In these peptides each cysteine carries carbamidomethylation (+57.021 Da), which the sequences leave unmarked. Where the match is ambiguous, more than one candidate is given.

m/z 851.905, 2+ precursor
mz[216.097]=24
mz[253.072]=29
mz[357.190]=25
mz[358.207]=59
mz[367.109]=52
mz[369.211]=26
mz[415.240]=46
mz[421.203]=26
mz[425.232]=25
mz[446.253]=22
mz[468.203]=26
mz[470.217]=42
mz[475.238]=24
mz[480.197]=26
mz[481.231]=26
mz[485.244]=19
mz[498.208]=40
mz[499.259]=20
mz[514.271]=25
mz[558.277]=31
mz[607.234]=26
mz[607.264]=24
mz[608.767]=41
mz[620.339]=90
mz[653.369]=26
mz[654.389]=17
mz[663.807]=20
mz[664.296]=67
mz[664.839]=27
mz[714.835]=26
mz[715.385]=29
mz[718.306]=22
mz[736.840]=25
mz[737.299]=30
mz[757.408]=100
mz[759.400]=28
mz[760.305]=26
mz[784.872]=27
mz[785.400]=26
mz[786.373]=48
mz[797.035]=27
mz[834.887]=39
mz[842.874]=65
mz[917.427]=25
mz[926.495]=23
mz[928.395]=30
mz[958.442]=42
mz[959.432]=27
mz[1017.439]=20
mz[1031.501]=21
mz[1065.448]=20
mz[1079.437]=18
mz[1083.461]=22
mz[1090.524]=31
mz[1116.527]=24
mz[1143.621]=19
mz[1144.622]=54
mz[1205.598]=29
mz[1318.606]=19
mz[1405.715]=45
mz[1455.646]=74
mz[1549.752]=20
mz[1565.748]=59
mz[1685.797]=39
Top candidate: HCSLFDVSHMLQTK (prob. 0.99)
PTMs: only the fixed ones
Cleavages seen: 8 of 13
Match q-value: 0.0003
From protein: Aminomethyltransferase, mitochondrial (Amt, Q8CFA2)
Observed mass: 1701.795 Da
Residues whose order the peaks leave open: S3-L4, F5-D6, V7-S8, M10-L11, T13-K14
Labelled peaks: 358.207 [y3-H2O]; 470.217 [a4]; 480.197 [b4-H2O]; 498.208 [b4]; 620.339 [y5]; 664.296 [b11++]; 757.408 [y6]; 760.305 [b6]; 928.395 [b8-H2O]; 1065.448 [b9-H2O]; 1083.461 [b9]; 1205.598 [y10]; 1405.715 [y12]; 1455.646 [b12]; 1565.748 [y13]

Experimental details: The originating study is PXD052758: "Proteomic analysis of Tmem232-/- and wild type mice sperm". Material from Mus musculus was analysed. Conditions of this sample: material: sperm from caudal epididymis; time: 8 weeks old; multiplexed genotypes: Tmem232 knockout and wild type. Protein cleavage by trypsin. Acquisition was done on timsTOF Pro. These are deconvoluted peaks, so an ion of higher charge, the precursor included, can appear at its 1+ m/z.